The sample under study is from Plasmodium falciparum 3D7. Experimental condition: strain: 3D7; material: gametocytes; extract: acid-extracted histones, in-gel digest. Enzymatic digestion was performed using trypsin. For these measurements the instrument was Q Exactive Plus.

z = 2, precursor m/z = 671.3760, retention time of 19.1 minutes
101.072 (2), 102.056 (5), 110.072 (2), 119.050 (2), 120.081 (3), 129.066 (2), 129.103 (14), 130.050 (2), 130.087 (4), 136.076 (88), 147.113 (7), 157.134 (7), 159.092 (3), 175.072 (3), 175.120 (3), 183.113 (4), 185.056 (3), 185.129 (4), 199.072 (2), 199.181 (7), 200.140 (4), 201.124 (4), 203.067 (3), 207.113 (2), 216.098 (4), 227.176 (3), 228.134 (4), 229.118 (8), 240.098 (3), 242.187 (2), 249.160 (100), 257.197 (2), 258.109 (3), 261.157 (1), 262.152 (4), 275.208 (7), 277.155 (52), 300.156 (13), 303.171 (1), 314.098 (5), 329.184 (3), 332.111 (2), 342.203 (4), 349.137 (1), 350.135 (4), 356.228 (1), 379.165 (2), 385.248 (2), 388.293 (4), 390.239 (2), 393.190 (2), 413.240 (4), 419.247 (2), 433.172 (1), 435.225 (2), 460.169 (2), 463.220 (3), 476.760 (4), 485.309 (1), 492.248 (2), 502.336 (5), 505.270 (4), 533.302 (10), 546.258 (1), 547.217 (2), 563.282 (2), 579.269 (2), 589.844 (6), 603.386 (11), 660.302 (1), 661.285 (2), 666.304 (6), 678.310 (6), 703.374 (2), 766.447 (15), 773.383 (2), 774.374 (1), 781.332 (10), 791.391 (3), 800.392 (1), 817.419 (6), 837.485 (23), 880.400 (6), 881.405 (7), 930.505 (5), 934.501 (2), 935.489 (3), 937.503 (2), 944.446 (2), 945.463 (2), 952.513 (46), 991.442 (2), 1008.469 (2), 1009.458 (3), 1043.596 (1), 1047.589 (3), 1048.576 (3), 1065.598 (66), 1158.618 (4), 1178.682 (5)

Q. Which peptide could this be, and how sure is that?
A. YLLDAYTNLKK
How sure: 99%
Other contenders: none

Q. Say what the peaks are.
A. {"y1": 147.113, "y2": 275.208, "y3": 388.293, "y4": 502.336, "y5": 603.386, "y6": 766.447, "y7": 837.485, "y7++": 419.247, "y8": 952.513, "y8++": 476.760, "y9": 1065.598, "y9++": 533.302, "y10": 1178.682, "y10++": 589.844, "b2": 277.155, "b3": 390.239, "b4": 505.270, "y1-H2O": 129.103, "y1-NH3": 130.087, "y2-H2O": 257.197, "y4-NH3": 485.309, "y8-H2O": 934.501, "y8-NH3": 935.489, "y9-H2O": 1047.589, "y9-NH3": 1048.576, "a2": 249.160, "int LL-CO": 199.181, "int NL-CO": 200.140, "int LD-CO": 201.124, "int TN": 216.098, "int LL": 227.176, "int NL": 228.134, "int LD": 229.118, "int LK": 242.187, "int LDA": 300.156, "int TNL": 329.184, "int LLD": 342.203, "int DAY": 350.135, "int NLK": 356.228, "int YTN": 379.165, "int LLDA": 413.240, "int LDAY": 463.220, "int YTNL": 492.248, "immonium Y": 136.076}
Probably co-isolated: DSEQVDSWMSR [z=2] - y1 175.120, b2 203.067, y2 262.152, b3 332.111, y3 393.190, b4 460.169, y4 579.269, y5 666.304, y6 781.332, y7 880.400